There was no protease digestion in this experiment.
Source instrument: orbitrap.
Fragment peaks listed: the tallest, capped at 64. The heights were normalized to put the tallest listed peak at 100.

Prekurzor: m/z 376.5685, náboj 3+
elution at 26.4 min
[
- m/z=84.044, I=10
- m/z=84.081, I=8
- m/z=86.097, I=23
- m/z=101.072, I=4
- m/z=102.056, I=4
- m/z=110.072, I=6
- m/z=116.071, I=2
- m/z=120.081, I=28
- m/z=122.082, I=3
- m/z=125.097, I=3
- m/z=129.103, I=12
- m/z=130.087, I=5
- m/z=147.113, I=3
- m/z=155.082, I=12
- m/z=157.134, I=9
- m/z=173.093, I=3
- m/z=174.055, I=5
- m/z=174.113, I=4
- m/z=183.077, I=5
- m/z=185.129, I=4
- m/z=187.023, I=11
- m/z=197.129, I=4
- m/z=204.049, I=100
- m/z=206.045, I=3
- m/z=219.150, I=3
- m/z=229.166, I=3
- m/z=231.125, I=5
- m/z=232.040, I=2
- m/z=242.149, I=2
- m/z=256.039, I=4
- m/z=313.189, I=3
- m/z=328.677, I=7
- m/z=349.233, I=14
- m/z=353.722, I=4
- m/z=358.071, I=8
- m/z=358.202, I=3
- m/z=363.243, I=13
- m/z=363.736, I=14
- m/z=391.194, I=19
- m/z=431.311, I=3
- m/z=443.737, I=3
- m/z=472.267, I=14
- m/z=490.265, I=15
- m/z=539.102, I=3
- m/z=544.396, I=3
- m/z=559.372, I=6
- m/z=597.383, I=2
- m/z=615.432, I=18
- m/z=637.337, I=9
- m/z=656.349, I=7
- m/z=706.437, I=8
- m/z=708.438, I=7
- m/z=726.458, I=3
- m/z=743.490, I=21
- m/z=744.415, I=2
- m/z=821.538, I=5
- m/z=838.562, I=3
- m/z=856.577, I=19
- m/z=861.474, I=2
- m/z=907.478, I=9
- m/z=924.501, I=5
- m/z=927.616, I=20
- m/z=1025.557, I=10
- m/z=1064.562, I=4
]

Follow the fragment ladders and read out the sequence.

Precursor m/z 376.5685, charge 3+, neutral mass 1126.684 Da.

With water plus a proton (19.018) as the starting point, the y ladder from the C-terminus reads:
y1 147.113: +128.095 = K
y3 431.311: +284.198 = a mass that would fit K + R
y4 544.396: +113.085 = L/I
y5 615.432: +71.036 = A
y6 743.490: +128.058 = Q
y7 856.577: +113.087 = L/I
y8 927.616: +71.039 = A
Beyond the last y ion, up to the whole peptide (MH+): 200.07 = a mass that would fit A + E, or C + P

These steps get as far as <gap 200.07>ALQAL<gap 284.198>K, leaving the gaps open. I and L are not distinguished.

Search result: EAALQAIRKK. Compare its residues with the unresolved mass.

Gap 200.07 -> EA (200.080)
Gap 284.198 -> RK (284.196)
Its calculated mass is 1126.682 Da, and the precursor gives 1126.684.

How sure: 0.99
Peak assignments:
ion	m/z
y1	147.11
y3	431.31
y4	544.40
y5	615.43
y6	743.49
y7	856.58
y8	927.62
y1-H2O	129.10
y1-NH3	130.09
y6-NH3	726.46
y6-NH3^2	363.74
b2-H2O	183.08
a1	102.06
a2	173.09
internal ALQ	313.19
imm. E-H2O	84.04
imm. K-NH3	84.08
imm. L/I	86.10
imm. Q	101.07